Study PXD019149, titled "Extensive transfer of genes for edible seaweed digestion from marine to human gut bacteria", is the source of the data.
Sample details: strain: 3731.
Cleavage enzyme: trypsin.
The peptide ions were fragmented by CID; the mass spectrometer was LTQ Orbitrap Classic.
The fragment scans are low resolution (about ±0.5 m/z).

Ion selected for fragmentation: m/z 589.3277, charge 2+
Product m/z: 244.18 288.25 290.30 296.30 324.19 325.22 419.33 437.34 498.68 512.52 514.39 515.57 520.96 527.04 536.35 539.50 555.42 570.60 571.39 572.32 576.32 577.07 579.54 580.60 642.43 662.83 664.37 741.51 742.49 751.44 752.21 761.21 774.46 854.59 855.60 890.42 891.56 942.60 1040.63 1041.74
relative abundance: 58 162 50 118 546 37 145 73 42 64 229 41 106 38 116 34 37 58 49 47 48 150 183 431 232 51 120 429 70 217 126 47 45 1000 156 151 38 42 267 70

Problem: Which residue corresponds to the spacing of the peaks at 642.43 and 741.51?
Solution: Spacing 99.08 -> valine (V), residue mass 99.07.

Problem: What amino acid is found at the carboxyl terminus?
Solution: R = arginine.

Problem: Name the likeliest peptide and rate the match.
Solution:
1. HWLVQPELR 99%

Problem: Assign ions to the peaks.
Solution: {"y2": 288.25, "a2": 296.30, "b2": 324.19, "b3-H2O": 419.33, "b3": 437.34, "y4": 514.39, "y4 isotope": 515.57, "y8^2+": 520.96, "b4": 536.35, "precursor-H2O^2+": 580.60, "y5": 642.43, "b5": 664.37, "y6": 741.51, "y6 isotope": 742.49, "y7": 854.59, "y7 isotope": 855.60, "b7": 890.42, "b7 isotope": 891.56, "y8": 1040.63, "y8 isotope": 1041.74}